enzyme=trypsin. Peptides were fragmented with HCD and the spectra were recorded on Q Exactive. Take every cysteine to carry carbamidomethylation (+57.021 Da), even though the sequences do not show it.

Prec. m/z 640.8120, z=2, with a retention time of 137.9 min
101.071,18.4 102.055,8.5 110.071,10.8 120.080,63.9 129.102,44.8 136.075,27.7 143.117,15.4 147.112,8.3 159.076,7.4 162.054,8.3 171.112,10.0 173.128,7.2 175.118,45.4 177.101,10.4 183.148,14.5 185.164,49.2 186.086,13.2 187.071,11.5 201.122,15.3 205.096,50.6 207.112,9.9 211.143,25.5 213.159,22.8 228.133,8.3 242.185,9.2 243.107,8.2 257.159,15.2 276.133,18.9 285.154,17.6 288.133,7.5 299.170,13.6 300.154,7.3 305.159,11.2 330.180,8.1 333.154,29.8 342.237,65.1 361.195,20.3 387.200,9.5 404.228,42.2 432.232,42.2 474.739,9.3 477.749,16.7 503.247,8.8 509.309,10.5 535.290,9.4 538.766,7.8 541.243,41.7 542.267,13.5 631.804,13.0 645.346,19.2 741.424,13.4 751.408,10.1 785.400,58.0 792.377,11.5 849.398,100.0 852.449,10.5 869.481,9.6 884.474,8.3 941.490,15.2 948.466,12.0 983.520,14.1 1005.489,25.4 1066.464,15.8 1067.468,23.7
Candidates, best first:
1. FGAGVGM(+15.99)NVAWR: 0.99
Chemical formula: C57H85N17O15S | Matched intensity: 40% | Bonds covered: 8 of 11 | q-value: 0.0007 | Order not shown by the fragments: F1-G2, V5-G6, N8-V9
Peak assignments: imm F 120.08; y7-CH4SO 785.40; b2 205.10; y1 175.12; y3 432.23; b4 333.15; y9 1005.49; y2 361.20; y5 645.35; b3 276.13; internal-NVA 285.15; y9-CH4SO 941.49; internal-GAG 186.09; parent-H2O^2+ 631.80; y8 948.47; y6 792.38; a4 305.16; a2 177.10; y8^2+ 474.74; y9^2+ 503.25; y8-CH4SO 884.47; internal-AGV 228.13; y10^2+ 538.77